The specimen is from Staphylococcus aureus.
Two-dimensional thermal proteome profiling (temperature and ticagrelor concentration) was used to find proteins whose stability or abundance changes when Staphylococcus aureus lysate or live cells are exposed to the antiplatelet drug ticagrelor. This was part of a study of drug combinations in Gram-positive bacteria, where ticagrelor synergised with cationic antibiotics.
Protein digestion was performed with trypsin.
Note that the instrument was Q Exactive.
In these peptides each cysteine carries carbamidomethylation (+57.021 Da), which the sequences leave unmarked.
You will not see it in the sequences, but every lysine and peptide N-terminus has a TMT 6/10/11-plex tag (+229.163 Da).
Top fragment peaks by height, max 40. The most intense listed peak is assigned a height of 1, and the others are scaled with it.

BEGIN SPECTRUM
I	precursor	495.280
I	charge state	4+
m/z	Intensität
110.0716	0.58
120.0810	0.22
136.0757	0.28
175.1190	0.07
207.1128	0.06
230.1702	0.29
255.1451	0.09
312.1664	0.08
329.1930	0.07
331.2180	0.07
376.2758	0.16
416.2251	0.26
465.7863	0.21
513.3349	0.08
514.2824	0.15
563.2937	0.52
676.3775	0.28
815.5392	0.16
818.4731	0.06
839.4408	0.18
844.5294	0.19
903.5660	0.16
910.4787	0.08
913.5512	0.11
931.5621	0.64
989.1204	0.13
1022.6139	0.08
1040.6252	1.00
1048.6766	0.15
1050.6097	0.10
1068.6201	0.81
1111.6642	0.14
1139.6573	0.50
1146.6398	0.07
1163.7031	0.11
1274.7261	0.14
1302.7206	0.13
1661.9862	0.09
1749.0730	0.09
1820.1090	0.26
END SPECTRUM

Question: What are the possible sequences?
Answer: EKQSHAYIFSGPR [0.99]

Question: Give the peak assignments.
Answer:
a5	1040.6252
b5	1068.6201
b4	931.5621
imm(H)	110.0716
y5	563.2937
b6	1139.6573
intact tag	230.1702
y6	676.3775
imm(Y)	136.0757
y4	416.2251
imm(F)	120.0810
b3	844.5294
y7	839.4408
a4	903.5660
a6	1111.6642
a7	1274.7261
b7	1302.7206
b4-18	913.5512
b5-18	1050.6097
y2-17	255.1451
y3-17	312.1664
y8	910.4787
y3	329.1930
a1	331.2180
y1	175.1190

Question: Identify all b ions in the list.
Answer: b3, b4, b5, b6 and b7.

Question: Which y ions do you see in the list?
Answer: y1, y3, y4, y5, y6, y7 and y8.

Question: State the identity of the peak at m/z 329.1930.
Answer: The peak at m/z 329.1930 comes from y3, that is, the last 3 residues (GPR), charge 1+.